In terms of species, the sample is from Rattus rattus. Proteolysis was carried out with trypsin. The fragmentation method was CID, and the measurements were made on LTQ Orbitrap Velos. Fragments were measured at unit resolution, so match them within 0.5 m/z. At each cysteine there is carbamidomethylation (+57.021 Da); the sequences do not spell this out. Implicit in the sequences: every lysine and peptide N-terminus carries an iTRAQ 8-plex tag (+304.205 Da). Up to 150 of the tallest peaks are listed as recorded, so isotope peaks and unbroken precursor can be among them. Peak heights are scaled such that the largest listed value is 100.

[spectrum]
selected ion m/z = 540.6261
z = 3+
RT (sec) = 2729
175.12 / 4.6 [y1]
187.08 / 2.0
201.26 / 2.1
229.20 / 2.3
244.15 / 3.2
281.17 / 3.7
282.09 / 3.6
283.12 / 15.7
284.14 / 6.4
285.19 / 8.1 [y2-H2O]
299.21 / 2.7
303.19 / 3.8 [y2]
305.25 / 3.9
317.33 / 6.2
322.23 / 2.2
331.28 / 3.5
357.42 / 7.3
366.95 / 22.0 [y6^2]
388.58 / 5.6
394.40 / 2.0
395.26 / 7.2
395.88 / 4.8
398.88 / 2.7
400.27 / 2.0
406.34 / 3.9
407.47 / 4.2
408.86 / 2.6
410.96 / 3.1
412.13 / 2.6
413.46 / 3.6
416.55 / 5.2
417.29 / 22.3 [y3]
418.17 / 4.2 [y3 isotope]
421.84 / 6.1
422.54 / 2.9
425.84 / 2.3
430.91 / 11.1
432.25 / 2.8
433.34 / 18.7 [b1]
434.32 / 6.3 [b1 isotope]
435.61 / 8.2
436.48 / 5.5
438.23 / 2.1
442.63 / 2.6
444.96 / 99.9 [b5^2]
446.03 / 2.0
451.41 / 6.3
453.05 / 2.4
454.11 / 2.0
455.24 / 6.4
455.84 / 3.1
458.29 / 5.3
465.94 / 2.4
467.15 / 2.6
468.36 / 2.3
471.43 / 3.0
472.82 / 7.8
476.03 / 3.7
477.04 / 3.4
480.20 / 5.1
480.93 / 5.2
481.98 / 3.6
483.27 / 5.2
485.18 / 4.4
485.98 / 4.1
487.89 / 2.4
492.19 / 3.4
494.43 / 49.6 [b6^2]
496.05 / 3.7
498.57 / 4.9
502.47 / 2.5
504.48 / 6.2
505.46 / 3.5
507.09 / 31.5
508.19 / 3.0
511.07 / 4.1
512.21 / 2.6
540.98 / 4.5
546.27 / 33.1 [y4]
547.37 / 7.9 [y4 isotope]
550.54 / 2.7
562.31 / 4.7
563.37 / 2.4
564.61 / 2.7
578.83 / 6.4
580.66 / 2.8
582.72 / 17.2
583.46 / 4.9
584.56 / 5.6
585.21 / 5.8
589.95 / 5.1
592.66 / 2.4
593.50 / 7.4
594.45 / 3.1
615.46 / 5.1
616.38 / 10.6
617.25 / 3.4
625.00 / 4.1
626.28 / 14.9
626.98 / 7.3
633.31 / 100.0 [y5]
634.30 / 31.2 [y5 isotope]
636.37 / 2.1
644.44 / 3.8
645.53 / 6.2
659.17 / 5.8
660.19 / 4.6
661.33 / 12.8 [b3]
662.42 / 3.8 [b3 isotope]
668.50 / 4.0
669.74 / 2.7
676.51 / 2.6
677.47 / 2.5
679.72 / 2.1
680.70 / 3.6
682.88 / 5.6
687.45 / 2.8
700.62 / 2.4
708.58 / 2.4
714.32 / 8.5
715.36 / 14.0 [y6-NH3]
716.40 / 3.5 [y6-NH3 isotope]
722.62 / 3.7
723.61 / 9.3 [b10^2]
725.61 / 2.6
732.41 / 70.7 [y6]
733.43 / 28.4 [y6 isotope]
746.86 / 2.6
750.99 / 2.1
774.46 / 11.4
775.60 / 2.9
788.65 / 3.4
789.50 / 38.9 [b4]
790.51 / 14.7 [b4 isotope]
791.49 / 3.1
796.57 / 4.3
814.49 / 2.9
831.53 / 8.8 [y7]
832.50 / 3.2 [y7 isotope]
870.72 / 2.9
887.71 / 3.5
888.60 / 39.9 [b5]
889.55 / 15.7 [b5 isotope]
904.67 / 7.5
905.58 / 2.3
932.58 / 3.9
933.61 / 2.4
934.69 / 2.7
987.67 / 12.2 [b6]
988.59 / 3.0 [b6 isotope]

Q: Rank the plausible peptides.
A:
1) QLDQVVSENQR: firm, 99%

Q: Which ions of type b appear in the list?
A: b1, b3, b4, b5, b6 and b10.